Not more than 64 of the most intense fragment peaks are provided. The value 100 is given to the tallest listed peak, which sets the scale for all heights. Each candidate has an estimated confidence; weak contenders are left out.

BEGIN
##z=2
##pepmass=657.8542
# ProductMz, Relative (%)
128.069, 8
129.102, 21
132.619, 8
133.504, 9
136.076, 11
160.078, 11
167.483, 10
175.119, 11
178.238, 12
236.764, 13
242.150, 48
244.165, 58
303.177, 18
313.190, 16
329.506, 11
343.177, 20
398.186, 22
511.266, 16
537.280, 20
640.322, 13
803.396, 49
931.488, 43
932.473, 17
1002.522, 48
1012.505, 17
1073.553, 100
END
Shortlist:
1. LQAAKEELEQR 0.99
Modified residues: none; Elemental formula: C55H95N17O20; Precursor error: -0.1 ppm; Share of listed intensity explained: 56%; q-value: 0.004; Observed mass: 1313.694 Da; Order not shown by the fragments: L1-Q2, E6-E9
Ion assignments: y1 175.119; b2 242.150; y2 303.177; b3 313.190; y9²⁺ 537.280; y6 803.396; y7 931.488; y8 1002.522; y9 1073.553

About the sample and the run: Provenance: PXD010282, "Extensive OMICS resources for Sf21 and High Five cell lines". Organisms in this study: Spodoptera frugiperda and Trichoplusia ni. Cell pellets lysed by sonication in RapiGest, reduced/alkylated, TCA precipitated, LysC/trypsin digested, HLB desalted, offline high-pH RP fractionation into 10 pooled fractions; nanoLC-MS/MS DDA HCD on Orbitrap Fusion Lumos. Sample details: strain: High Five; material: cells; extract: tryptic peptides, high pH reversed-phase prefractionated; method: MaxQuant Andromeda peak list, HCD FTMS. The protease used was trypsin. Fragment m/z values are singly charged equivalents where a charge could be assigned, and as recorded otherwise.